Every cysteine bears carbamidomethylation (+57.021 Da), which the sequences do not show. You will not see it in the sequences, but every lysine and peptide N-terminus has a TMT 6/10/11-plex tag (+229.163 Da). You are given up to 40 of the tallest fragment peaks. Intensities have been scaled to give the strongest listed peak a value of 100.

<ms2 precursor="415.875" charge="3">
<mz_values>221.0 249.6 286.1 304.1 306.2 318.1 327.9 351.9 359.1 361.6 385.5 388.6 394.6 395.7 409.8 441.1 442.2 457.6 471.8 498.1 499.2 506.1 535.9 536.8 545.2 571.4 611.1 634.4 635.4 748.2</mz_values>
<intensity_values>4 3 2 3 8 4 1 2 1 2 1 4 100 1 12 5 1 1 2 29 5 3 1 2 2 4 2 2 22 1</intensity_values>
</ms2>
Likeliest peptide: EM(ox)ELGHER
P(correct): 0.99
Calculated mass: 1244.6022 Da
Intensity explained: 88%
Measured neutral mass: 1244.603 Da
Identified fragments: {"y3²⁺": 221.0, "y4²⁺": 249.6, "y2-H2O": 286.1, "y2": 304.1, "y5²⁺": 306.2, "b3²⁺": 318.1, "b5-H2O²⁺": 394.6, "precursor-H2O³⁺": 409.8, "y3": 441.1, "y3 iso1": 442.2, "y4": 498.1, "y4 iso1": 499.2, "b2": 506.1, "y5": 611.1, "b3": 635.4, "b4": 748.2}

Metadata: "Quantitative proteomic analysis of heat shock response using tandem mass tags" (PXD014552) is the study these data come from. Species sampled: Saccharomyces cerevisiae. Sample conditions: run type: fraction series; method: TMT 2-plex, multinotch SPS-MS3, Orbitrap Fusion; fraction: fraction 9. Expect fragment mass errors of up to 0.5 m/z.